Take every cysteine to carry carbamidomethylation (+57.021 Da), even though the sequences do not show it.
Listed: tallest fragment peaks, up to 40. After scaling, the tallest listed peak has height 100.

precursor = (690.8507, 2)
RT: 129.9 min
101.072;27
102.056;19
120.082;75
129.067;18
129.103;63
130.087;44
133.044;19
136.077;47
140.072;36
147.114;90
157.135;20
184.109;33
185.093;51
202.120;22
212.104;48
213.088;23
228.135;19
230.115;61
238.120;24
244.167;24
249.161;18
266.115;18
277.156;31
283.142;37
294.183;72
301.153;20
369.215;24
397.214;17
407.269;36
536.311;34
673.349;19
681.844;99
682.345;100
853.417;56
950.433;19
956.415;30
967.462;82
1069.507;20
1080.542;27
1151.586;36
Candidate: QTALN(+0.98)CGVELFK
Reliability: 99%
Also possible: -
Modifications: deamidation on N5
Calculated mass: 1379.6755 Da
Backbone bonds with an ion: 7 of 11
From protein: Carbamoyl-phosphate synthase [ammonia], mitochondrial (CPS1, P31327)
Protein positions: 511-522
Residues whose order the peaks leave open: Q1-T2, N5-V8
Peak annotations: 147.114 y1; 294.183 y2; 407.269 y3; 536.311 y4; 967.462 y8; 1080.542 y9; 1151.586 y10; 230.115 b2; 301.153 b3; 129.103 y1-H2O; 130.087 y1-NH3; 277.156 y2-NH3; 950.433 y8-NH3; 212.104 b2-H2O; 213.088 b2-NH3; 283.142 b3-H2O; 397.214 b4-NH3; 956.415 b9-H2O; 1069.507 b10-H2O; 101.072 a1; 202.120 a2; 681.844 precursor-H2O 2+; 102.056 Imm-E; 120.082 Imm-F; 133.044 Imm-C(cam); 682.345 precursor-H2O 2+ iso1

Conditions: Material from Homo sapiens was analysed. Experimental condition: method: Q Exactive, LC-MS/MS. The fragmentation method was HCD.